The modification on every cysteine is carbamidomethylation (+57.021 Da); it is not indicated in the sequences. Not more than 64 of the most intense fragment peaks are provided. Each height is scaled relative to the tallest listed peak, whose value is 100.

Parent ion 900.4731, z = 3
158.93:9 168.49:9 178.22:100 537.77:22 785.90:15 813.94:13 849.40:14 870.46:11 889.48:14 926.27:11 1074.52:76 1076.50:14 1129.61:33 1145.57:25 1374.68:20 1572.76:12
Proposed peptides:
- LK[GG]TVTSGSIQPVTQAPQAGQMVDTK - 60%
- none of these - 40%
Marked peaks:
ion	m/z
y10^2	537.77
y15^2	785.90
y8	849.40
b8-H2O	870.46
y10	1074.52
b10	1129.61
y11	1145.57
y13	1374.68

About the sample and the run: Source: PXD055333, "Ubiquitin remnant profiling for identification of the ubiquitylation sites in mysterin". The sample was prepared from Homo sapiens. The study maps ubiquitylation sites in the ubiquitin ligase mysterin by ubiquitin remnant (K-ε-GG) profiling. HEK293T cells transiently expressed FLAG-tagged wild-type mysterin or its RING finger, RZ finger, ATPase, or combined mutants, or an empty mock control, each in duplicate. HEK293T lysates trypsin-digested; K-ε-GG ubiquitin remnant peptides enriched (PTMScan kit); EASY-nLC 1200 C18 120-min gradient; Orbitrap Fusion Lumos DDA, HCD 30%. Sample conditions: strain: HEK293T; material: cells; genotype: mysterin RING finger and RZ finger mutant (H4014N/H4509A) overexpression; extract: K-ε-GG ubiquitin remnant peptide enrichment. The peptides result from digestion with trypsin. Acquisition details: instrument Orbitrap Fusion Lumos, fragmentation HCD.